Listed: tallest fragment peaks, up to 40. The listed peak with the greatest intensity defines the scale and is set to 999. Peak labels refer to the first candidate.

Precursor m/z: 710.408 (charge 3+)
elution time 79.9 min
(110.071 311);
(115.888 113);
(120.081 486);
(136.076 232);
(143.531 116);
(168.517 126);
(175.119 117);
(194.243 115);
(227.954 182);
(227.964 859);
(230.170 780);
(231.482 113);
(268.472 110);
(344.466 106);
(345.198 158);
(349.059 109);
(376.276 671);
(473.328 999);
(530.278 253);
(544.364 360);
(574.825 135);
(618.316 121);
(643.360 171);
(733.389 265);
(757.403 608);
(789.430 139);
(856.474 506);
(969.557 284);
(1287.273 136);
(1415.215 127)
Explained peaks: 376.276 y1; 473.328 y2; 544.364 y3; 345.198 b1; 530.278 b3; 643.360 b4; 757.403 b5; 856.474 b6; 969.557 b7; 120.081 imm. F; 230.170 intact tag
ID: [TMT6plex]-DQGLNVLFNNAGIAPK[TMT6plex] - 99%
PTMs: a TMT 6/10/11-plex tag on the N-terminus and a TMT 6/10/11-plex tag on K16 | Elemental formula: C90[13C]8H159N23[15N]2O27 | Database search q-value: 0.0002 | Protein match: LD36273p (sni, Q9W3H4) | Protein positions: 80-95 | Taxon: Drosophila melanogaster | Stretches of unproven order: Q2-G3, F8-I13

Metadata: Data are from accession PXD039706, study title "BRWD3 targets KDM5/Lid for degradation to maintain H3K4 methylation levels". The sample was sourced from Drosophila melanogaster. Sample details: material: embryos; time: 18-24 h after egg laying; extract: anti-HA immunoprecipitation; mixed conditions: BRWD3-HA IP and Oregon-R control IP, 3 replicates each. Enzyme: trypsin. Instrument: Orbitrap Fusion, HCD.